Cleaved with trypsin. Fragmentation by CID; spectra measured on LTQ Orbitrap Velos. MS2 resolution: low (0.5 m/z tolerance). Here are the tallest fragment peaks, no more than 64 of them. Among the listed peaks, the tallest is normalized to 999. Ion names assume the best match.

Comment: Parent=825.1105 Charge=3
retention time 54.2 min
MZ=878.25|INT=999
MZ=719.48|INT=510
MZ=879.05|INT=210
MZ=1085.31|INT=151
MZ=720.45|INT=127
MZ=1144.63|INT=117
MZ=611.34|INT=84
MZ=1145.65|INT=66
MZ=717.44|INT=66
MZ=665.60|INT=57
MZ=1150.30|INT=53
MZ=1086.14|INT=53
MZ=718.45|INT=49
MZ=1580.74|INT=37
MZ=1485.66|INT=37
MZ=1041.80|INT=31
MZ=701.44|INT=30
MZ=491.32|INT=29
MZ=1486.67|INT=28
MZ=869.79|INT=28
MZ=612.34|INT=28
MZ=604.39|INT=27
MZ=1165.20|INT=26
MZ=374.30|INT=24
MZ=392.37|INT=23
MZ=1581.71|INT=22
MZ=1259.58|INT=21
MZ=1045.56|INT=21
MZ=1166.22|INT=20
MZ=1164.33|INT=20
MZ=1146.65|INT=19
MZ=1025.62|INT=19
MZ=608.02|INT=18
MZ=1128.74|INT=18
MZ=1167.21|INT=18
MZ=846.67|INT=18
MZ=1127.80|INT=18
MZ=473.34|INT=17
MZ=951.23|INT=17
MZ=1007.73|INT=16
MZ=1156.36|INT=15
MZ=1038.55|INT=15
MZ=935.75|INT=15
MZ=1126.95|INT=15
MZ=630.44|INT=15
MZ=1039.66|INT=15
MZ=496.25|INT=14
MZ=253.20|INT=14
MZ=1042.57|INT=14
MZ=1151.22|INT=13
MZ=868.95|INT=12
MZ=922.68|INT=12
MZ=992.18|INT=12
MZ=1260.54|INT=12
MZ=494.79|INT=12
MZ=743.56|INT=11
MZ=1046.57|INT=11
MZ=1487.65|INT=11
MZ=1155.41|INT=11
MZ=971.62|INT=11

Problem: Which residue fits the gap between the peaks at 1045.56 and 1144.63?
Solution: A residue mass of 99.07, that of valine (V), matches the observed gap of 99.07.

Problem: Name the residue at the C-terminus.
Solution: Arginine (R)

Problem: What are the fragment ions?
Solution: [(392.37, "b1"), (491.32, "b2"), (604.39, "b3"), (665.60, "b9 2+"), (701.44, "b4-H2O"), (717.44, "y7"), (719.48, "b4"), (720.45, "b4 isotope"), (878.25, "y16 2+"), (1041.80, "y19 2+"), (1045.56, "y10"), (1046.57, "y10 isotope"), (1144.63, "y11"), (1145.65, "y11 isotope"), (1150.30, "b19 2+"), (1259.58, "y12"), (1260.54, "y12 isotope"), (1485.66, "y14"), (1486.67, "y14 isotope")]

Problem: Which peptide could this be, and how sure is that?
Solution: (+304.21)-SVIDLRPEDVAQESGILGDR - 0.99

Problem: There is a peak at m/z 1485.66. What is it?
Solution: mz=1485.66; ion=y14; description=the last 14 residues (PEDVAQESGILGDR), charge 1+

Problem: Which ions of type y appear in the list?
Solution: y7, y10, y11, y12, y14, y16 and y19.

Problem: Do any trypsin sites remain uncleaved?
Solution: The peptide contains none.

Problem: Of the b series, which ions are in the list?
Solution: b1, b2, b3, b4, b9 and b19.